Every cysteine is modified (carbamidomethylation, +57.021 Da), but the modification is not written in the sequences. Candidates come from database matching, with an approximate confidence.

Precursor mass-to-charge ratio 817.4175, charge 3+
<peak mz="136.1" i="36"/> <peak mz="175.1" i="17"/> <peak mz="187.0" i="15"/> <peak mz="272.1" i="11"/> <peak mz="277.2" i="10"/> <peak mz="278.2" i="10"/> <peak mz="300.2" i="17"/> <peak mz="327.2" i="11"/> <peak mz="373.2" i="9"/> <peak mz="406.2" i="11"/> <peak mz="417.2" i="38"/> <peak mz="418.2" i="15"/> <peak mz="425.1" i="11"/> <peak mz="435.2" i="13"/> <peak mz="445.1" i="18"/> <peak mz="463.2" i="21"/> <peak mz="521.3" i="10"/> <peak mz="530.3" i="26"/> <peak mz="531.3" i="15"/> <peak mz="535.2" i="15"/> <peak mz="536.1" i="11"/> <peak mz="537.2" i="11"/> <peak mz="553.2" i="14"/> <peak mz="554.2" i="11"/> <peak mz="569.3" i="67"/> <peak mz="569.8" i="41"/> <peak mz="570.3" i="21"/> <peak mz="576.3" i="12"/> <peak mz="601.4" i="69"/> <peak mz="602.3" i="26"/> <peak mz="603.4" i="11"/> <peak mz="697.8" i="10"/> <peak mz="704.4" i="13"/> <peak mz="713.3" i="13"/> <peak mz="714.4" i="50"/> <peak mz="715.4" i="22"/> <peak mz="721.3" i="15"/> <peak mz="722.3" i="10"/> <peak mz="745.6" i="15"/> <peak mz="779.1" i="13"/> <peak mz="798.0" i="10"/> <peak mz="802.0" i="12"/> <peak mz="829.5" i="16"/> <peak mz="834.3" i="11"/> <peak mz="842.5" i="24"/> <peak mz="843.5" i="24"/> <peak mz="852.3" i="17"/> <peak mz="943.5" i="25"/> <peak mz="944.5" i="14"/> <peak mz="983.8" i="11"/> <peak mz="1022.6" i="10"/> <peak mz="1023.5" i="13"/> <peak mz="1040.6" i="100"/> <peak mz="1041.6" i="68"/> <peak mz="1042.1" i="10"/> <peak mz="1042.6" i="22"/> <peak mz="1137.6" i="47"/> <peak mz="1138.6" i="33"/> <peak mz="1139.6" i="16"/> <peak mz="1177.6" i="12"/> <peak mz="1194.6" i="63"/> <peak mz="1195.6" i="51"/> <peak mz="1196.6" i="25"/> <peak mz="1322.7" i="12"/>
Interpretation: EGIYIQM(ox)NYQGPPTQIAILER - firm
PTMs: oxidation on M7 | Molecular formula: C109H172N28O34S | Error: -0.2 ppm | Explained intensity: 66% | Protein: Small ribosomal subunit protein bS6 (rpsF, Q10XV0) | Location: 59-79 | Taxon: Trichodesmium erythraeum | Neutral mass: 2449.231 Da
Explained peaks: 175.1 (y1), 417.2 (y3), 530.3 (y4), 601.4 (y5), 714.4 (y6), 842.5 (y7), 943.5 (y8), 1040.6 (y9), 1137.6 (y10), 569.3 (y10 2+), 1194.6 (y11), 1322.7 (y12), 187.0 (b2), 300.2 (b3), 463.2 (b4), 576.3 (b5), 704.4 (b6), 1022.6 (y9-H2O), 1023.5 (y9-NH3), 1177.6 (y11-NH3), 445.1 (b4-H2O), 834.3 (b7-NH3), 272.1 (a3), 435.2 (a4), 136.1 (Imm-Y), 418.2 (y3 M+1), 602.3 (y5 M+1), 715.4 (y6 M+1), 944.5 (y8 M+1), 1041.6 (y9 M+1), 1195.6 (y11 M+1)

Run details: The sample material stems from Trichodesmium erythraeum IMS101. Recorded for this sample: strain: IMS101. The proteins were cleaved with trypsin. Mass spectrometer: Orbitrap Fusion. Expect fragment mass errors of up to 0.5 m/z.